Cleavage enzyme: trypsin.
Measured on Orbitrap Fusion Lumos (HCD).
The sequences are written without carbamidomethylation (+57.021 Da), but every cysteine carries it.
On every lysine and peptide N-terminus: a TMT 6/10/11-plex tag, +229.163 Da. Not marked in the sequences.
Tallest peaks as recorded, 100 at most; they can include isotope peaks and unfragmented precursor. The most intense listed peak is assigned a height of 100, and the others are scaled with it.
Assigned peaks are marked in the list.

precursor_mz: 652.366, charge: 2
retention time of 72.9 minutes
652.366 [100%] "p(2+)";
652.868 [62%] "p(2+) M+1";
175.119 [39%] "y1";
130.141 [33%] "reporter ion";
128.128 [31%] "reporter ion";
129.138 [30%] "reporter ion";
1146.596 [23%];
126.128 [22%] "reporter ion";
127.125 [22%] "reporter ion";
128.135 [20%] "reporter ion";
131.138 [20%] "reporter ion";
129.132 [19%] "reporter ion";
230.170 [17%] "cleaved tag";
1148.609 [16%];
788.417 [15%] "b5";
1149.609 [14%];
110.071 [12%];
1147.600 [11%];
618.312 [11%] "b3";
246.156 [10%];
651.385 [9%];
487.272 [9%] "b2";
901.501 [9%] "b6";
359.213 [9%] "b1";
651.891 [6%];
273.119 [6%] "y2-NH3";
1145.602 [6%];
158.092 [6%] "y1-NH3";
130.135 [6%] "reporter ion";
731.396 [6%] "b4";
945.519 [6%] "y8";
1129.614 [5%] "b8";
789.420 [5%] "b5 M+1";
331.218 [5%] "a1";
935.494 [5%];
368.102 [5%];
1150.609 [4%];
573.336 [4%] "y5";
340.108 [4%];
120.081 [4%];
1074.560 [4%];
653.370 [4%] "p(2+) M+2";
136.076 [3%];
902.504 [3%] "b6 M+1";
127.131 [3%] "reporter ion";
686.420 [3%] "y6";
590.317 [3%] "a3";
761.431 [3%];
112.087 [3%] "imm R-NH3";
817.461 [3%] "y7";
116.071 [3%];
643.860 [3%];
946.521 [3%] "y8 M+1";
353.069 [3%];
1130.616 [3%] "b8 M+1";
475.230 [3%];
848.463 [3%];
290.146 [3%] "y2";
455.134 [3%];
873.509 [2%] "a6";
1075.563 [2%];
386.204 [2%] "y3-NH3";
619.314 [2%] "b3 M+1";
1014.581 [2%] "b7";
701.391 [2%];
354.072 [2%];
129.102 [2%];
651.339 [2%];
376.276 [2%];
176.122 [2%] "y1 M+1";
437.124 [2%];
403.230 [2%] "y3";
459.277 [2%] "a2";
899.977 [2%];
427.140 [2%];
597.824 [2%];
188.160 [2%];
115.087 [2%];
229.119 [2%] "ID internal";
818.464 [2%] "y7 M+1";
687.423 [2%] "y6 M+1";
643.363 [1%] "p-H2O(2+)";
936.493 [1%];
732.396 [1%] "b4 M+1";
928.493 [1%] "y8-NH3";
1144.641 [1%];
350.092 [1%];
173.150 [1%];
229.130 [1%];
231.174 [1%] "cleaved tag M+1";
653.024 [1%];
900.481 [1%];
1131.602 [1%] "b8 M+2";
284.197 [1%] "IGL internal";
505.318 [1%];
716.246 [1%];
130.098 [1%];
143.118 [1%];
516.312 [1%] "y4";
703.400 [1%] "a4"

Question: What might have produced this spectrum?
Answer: EQMIGLIDR
P(correct): 99%
Alternatives: none close

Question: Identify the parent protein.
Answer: Polyphosphate kinase (ppk, Q31MX3), residues 557 to 565; number of other genes with the same peptide: 1.

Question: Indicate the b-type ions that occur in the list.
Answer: b1, b2, b3, b4, b5, b6, b7 and b8.

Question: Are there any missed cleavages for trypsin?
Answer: No missed cleavages.

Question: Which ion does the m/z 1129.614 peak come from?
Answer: It is b8 at m/z 1129.614: the first 8 residues (EQMIGLID), charge 1+.